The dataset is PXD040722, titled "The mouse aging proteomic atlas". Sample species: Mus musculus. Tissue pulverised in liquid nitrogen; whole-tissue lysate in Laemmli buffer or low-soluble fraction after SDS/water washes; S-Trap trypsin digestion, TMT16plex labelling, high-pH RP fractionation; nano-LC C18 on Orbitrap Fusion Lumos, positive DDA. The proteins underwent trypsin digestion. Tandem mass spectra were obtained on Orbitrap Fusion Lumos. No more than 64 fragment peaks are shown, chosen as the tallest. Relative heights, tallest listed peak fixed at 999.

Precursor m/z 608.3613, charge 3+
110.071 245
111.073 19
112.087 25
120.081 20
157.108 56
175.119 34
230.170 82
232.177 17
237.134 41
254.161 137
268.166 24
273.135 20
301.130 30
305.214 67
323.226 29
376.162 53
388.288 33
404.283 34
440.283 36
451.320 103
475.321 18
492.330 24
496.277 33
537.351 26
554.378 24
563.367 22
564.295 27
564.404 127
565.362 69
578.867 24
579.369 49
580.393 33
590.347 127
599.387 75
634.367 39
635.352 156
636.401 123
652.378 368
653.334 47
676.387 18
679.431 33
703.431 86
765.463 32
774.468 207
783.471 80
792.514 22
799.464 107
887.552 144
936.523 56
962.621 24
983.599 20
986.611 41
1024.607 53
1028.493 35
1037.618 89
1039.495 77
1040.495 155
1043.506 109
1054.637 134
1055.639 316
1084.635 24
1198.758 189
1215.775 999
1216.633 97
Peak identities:
y1+: 451.320
y2+: 565.362
y3+: 636.401
y4+: 799.464
y5+: 936.523
b1+: 404.283
b2+: 475.321
b3+: 590.347
b4+: 703.431
b5+: 774.468
b6+: 887.552
b7+: 1024.607
Imm-H: 110.071
whole tag: 305.214
Imm-H iso1: 111.073
Candidate peptides: {"[+304.2071]-VADIALHYANK[+304.2071]": "99%"}
Modified residues: a TMTpro tag on the N-terminus and a TMTpro tag on K11 | Elemental formula: C71[13C]14H137N17[15N]4O22 | Theoretical neutral mass: 1822.0598 Da | Share of listed intensity explained: 26% | Bond coverage: 10 of 10 | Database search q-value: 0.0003 | Stretches of unproven order: none